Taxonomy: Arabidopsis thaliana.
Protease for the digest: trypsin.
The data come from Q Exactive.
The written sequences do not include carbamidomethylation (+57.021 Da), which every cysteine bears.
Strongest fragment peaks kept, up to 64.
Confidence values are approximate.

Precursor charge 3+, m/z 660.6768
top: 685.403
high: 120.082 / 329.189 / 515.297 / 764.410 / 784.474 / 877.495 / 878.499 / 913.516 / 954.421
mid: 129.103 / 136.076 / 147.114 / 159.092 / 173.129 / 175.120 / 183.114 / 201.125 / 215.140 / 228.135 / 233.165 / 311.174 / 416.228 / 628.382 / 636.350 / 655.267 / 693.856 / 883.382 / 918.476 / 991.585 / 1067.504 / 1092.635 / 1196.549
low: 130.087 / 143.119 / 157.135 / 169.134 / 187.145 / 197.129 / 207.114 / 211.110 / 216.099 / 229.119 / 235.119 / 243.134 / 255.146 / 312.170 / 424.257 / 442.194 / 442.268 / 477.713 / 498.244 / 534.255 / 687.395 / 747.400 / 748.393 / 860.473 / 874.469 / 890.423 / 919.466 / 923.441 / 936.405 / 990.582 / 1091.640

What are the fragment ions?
{"175.120": "y1", "201.125": "int LD-CO", "215.140": "int IE-CO", "229.119": "int LD", "235.119": "b2", "243.134": "int IE", "255.146": "y2-NH3", "312.170": "y3-NH3", "329.189": "y3", "416.228": "y4", "442.194": "b7(2+)", "477.713": "b8(2+)", "515.297": "y5", "534.255": "b9(2+)", "628.382": "y6", "655.267": "b5", "685.403": "y7", "784.474": "y8", "883.382": "b7", "890.423": "b8-CH4SO", "913.516": "y9", "936.405": "b8-H2O", "954.421": "b8", "1067.504": "b9", "1196.549": "b10"}

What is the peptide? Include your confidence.
HPLM[Oxidation]CLDAIEVGIVSGPR [99%]